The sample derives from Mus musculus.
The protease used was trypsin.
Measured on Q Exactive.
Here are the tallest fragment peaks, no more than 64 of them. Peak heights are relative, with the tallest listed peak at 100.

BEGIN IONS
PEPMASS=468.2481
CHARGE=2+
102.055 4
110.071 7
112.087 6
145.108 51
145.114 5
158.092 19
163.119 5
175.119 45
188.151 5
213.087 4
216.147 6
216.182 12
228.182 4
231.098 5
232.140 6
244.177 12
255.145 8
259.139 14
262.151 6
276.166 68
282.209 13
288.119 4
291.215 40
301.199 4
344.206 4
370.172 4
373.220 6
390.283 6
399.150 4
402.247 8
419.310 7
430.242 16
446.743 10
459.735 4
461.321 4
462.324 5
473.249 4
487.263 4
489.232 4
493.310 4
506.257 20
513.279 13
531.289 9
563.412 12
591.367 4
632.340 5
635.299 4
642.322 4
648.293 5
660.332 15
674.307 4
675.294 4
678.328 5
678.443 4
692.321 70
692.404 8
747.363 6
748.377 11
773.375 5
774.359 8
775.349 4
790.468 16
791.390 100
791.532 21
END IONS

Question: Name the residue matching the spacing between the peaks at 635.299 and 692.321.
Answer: The gap equals 57.022 and corresponds to glycine (G), which has a residue mass of 57.021.

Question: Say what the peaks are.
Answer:
y1+ +R 175.119
y2+ +T 276.166
y4+ +TE 506.257
y5+ +E 635.299
y6+ +G 692.321
b1+ +(+144.10)-V 244.177
b2+ +G 301.199
b3+ +E 430.242
b4+ +T 531.289
b5+ +E 660.332
y1-NH3+ 158.092
y2-NH3+ 259.139
y4-NH3+ 489.232
y6-H2O+ 674.307
y6-NH3+ 675.294
b4-H2O+ 513.279
b5-H2O+ 642.322
a1+ 216.182
a3+ 402.247
a5+ 632.340
prec-NH3++ 459.735
ET-H2O internal 213.087
ET internal 231.098
GET internal 288.119
immonium E 102.055
immonium R-NH3 112.087
intact tag 145.108

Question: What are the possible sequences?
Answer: (+144.10)-VGETETR (confidence 99%)

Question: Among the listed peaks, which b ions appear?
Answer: b1, b2, b3, b4 and b5.

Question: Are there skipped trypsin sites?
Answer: Missed cleavages: none.

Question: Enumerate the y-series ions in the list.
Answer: y1, y2, y4, y5 and y6.